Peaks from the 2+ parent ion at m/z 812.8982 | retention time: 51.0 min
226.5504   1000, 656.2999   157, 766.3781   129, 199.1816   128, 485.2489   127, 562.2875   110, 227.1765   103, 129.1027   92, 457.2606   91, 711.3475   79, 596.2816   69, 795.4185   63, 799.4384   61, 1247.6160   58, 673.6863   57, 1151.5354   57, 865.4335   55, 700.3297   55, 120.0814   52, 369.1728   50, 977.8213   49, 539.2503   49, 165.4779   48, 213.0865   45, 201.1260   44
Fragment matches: 562.2875 -> y5, 766.3781 -> y7, 656.2999 -> y12^2, 227.1765 -> b2, 129.1027 -> y1-18, 199.1816 -> a2, 120.0814 -> imm(F)
Proposed peptide: LLSPDSM(ox)VGFSEAQK
Est. probability: 0.90
Alternatives: none
Mods: oxidation on M7; Chemical formula: C70H113N17O25S; Error: +0.3 ppm; Share of listed intensity explained: 27%; Backbone bonds with an ion: 4 of 14; Protein match: Vesicular-fusion protein SEC18 (FOMPIDRAFT_1037363, S8E611); Residues: 622-636; Measured neutral mass: 1623.782 Da; Order not fixed by the main ion series: P4-V8, G9-F10, S11-K15

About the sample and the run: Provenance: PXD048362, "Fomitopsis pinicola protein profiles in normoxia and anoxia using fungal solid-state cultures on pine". Organism: Fomitopsis pinicola. Protein cleavage by trypsin. Instrument for these spectra: Orbitrap Exploris 480.